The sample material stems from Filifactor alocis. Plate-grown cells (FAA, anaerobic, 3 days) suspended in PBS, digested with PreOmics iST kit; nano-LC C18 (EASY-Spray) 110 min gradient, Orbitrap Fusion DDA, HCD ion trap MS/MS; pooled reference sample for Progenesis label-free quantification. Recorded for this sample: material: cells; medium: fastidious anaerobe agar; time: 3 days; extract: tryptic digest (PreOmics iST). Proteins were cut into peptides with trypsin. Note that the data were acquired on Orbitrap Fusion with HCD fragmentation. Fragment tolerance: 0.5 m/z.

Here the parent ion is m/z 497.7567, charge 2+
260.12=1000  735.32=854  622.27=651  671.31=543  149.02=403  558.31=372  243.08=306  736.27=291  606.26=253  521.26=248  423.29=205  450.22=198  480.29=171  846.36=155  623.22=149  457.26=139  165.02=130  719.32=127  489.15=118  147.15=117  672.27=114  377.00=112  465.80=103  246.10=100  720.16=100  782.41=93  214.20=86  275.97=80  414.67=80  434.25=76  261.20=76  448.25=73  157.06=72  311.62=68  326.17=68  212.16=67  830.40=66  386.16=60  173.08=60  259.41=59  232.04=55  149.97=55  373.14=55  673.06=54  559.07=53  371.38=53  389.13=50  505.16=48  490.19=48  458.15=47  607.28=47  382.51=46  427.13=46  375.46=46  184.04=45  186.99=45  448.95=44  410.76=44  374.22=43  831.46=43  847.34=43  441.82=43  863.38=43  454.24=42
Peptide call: MQITAGM(+15.99)VK
How sure: 0.99
Modified residues: oxidation on M7; Chemical formula: C41H75N11O13S2; Backbone bonds with an ion: 7 of 8; Protein match: Elongation factor Ts (tsf, D6GRY0); Measured neutral mass: 993.499 Da; Residues whose order the peaks leave open: G6-M7
Identified fragments:
ion	m/z
y_1	147.15
y_2	246.10
y_4	450.22
y_5	521.26
y_6	622.27
y_6++	311.62
y_7	735.32
y_8	863.38
b_2	260.12
b_3	373.14
y_8-NH3	846.36
y_8-H2O++	423.29
b_2-NH3	243.08
b_4-NH3	457.26
b_8-H2O	830.40
a_2	232.04
b_4-NH3 isotope	458.15
y_6 isotope	623.22
y_7 isotope	736.27
y_8-NH3 isotope	847.34